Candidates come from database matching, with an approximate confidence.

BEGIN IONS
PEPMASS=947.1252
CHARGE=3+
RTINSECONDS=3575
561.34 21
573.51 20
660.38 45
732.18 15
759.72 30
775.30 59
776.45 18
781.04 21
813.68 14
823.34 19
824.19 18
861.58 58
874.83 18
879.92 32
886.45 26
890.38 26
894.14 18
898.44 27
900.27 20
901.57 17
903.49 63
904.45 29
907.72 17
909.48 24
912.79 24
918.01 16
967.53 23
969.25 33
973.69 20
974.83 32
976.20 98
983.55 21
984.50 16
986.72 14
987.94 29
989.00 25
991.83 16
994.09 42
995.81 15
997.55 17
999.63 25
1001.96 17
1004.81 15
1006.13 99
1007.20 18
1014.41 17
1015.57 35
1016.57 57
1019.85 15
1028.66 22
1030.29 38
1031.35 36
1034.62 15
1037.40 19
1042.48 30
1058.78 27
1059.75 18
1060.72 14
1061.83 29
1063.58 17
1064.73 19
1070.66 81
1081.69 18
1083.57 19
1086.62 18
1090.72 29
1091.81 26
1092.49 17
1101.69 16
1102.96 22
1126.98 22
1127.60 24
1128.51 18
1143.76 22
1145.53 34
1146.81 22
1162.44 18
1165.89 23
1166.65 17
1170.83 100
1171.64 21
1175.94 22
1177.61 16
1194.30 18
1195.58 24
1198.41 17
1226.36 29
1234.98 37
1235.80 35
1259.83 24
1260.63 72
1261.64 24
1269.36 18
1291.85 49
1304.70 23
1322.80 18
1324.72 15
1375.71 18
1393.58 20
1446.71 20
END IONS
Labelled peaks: {"561.34": "y4", "660.38": "y5 +V", "775.30": "y6 +D", "903.49": "y7 +Q", "1016.57": "y8 +L", "1145.53": "y9 +E", "1260.63": "y10 +D", "1446.71": "y12 +SV", "879.92": "y15 2+ +LQA", "1006.13": "y17 2+ +HD", "1070.66": "y18 2+ +E", "1126.98": "y19 2+ +L", "1170.83": "y20 2+ +S", "1234.98": "y21 2+ +E", "1291.85": "y22 2+ +I", "861.58": "y22 3+", "1393.58": "b12", "969.25": "b17 2+", "1090.72": "b19 2+ +QD", "886.45": "y7-NH3", "1375.71": "b12-H2O", "776.45": "y6 M+1", "904.45": "y7 M+1", "1261.64": "y10 M+1"}
Top hit: EQIESLEHDLQASVDELQDVKEER
Confidence: 0.99
Mods: none
Molecular formula: C118H191N33O48
Calculated mass: 2838.3519 Da
Precursor mass error: +0.6 ppm
Matched intensity: 38%
Protein match: Coiled-coil domain-containing protein 149 (CCDC149, Q6ZUS6)
Position in protein: 107-130
Protein's organism: Homo sapiens
Precursor neutral mass: 2838.354 Da

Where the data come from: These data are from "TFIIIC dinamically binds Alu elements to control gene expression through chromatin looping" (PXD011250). The biological source of the sample is Homo sapiens. Enzyme used for proteolysis: trypsin. Acquired on LTQ Orbitrap Velos with CID. MS2 resolution: low (0.5 m/z tolerance).